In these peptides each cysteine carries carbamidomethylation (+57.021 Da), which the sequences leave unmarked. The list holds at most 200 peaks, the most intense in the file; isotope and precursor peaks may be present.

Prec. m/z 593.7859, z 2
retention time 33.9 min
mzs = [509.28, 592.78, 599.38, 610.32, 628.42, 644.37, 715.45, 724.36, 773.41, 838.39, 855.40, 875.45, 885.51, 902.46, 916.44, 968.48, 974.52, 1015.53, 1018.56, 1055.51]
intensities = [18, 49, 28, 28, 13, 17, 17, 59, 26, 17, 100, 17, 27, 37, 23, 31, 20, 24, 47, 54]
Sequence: MSIMNTAGSFK
Probability: 99%
Not ruled out: -
Mods: none | Calculated mass: 1185.5522 Da | Error: +4.2 ppm | Bonds covered: 6 of 10 | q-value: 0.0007 | Observed mass: 1185.557 Da
Annotation: y5 (509.28), y6 (610.32), y7 (724.36), y8-NH3 (838.39), y8 (855.40), y9 (968.48), y10 (1055.51)

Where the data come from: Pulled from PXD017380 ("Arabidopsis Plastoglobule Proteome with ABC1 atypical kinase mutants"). organism=Arabidopsis thaliana. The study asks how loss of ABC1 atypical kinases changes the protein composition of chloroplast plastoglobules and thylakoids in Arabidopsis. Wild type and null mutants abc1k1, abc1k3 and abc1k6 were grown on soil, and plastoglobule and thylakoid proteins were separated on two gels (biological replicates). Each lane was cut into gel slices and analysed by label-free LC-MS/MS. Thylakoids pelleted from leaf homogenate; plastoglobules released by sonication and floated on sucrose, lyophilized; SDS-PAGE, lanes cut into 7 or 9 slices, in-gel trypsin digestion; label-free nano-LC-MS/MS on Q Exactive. Protease for the digest: trypsin. Instrument = Q Exactive.